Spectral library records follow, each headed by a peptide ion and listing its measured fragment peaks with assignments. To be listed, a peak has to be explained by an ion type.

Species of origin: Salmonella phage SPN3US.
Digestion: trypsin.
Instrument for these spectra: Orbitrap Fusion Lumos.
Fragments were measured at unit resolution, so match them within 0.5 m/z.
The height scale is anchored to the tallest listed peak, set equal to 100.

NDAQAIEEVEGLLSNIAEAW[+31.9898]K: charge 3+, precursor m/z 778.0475
-----
(636.3; 100) [y5]
(950.5; 88) [y8]
(230.2; 82) [b2]
(436.2; 76) [y3]
(500.2; 68) [b5]
(1063.5; 52) [y9]
(301.1; 52) [b3]
(613.2; 47) [b6]
(565.3; 44) [y4]
(365.2; 44) [y2]
(871.4; 38) [b8]
(348.2; 36) [y2-NH3]
(429.2; 35) [b4]
(863.3; 35) [y7]
(749.4; 33) [y6]
(284.1; 28) [b3-NH3]
(1156.5; 27) [b11]
(501.2; 26) [b5 M+1]
(483.2; 26) [b5-NH3]
(742.4; 26) [b7]
(129.2; 26) [y1-H2O]
(872.4; 22) [b8 M+1]
(412.2; 22) [b4-NH3]
(596.3; 22) [b6-NH3]
(147.0; 22) [y1]
(215.2; 21) [b4 2+]
(1233.6; 21) [y11]
-----
Match confidence: 90%

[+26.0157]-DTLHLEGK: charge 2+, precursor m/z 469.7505
-----
(583.4; 100) [y5]
(204.3; 81) [y2]
(215.2; 78) [a2]
(243.2; 75) [b2]
(493.3; 63) [b4]
(696.5; 58) [y6]
(110.2; 56) [H immonium]
(129.2; 55) [y1-H2O]
(446.3; 55) [y4]
(225.2; 53) [b2-H2O]
(460.9; 49) [precursor-H2O 2+]
(147.2; 31) [y1]
(399.3; 31) [y7 2+]
(292.3; 29) [y5 2+]
(333.3; 28) [y3]
(315.3; 25) [y3-H2O]
(606.4; 22) [b5]
(735.4; 20) [b6]
(348.9; 15) [y6 2+]
(475.3; 14) [b4-H2O]
(565.4; 14) [y5-H2O]
(447.4; 11) [y4 M+1]
(338.3; 11) [b3-H2O]
(792.5; 8) [b7]
-----
Match confidence: 85%

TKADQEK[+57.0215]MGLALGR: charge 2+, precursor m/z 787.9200
-----
(416.3; 100) [y4 or b4]
(673.4; 96) [y12 2+ or b6]
(586.4; 92) [y6]
(717.5; 86) [y7]
(1031.6; 68) [y9]
(778.8; 61) [precursor-H2O 2+]
(175.1; 59) [y1]
(902.6; 57) [y8]
(230.3; 49) [b2]
(1159.6; 43) [b10 or y10]
(737.4; 41) [y13 2+]
(301.1; 36) [b3]
(529.4; 35) [y5]
(345.2; 34) [y3]
(638.0; 31) [y11 2+]
(398.3; 29) [y4-H2O or b4-H2O]
(212.1; 25) [b2-H2O]
(232.2; 23) [y2]
(157.1; 23) [y1-H2O]
(587.2; 22) [y6 M+1]
(989.5; 21) [b8]
(516.4; 21) [y9 2+ or a5]
-----
Match confidence: 90%